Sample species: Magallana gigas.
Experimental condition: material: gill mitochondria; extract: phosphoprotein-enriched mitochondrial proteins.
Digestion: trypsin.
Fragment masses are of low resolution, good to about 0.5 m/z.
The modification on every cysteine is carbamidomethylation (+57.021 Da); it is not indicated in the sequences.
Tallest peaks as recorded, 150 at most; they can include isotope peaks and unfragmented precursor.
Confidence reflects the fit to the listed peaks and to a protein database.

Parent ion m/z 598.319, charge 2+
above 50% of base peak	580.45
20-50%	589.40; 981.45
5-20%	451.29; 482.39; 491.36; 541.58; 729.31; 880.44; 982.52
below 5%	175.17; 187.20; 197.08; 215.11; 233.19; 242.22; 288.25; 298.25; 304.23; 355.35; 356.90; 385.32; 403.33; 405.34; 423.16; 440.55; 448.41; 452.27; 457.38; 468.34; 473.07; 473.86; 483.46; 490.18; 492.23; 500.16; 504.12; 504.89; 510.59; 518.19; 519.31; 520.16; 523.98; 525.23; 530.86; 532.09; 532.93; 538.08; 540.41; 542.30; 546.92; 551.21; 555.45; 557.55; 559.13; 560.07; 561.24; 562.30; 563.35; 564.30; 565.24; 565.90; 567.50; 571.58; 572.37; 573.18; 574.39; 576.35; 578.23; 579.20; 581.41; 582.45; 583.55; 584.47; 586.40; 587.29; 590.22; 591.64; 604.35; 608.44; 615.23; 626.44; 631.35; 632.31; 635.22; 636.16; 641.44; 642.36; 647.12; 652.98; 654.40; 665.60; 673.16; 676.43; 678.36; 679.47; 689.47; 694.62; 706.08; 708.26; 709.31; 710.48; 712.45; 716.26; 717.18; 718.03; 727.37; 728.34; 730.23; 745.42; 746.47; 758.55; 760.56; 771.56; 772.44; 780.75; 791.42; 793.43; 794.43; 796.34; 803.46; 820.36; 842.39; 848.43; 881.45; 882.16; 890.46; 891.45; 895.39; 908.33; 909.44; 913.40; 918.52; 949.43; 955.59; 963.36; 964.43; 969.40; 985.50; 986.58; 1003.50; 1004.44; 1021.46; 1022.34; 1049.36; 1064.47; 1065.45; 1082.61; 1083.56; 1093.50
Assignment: LTTSDNLYIR, probability 99%
Mods: none | Formula: C52H86N14O18 | Monoisotopic mass: 1194.6245 Da | Explained intensity: 35% | Bond coverage: 5 of 9 | Protein: Heat shock 70 kDa protein 12B (CGI_10005614, K1PZL9) | Location: 331-340 | Protein's organism: Magallana gigas | Neutral mass: 1194.623 Da
Ions assigned:
* 451.29 = y3
* 564.30 = y4
* 678.36 = y5
* 793.43 = y6
* 981.45 = y8
* 491.36 = y8²⁺
* 215.11 = b2
* 518.19 = b5
* 745.42 = b7
* 482.39 = y8-H2O²⁺
* 298.25 = b3-H2O
* 589.40 = precursor-H2O²⁺
* 452.27 = y3+i
* 519.31 = b5+i
* 565.24 = y4+i
* 679.47 = y5+i
* 746.47 = b7+i
* 794.43 = y6+i
* 982.52 = y8+i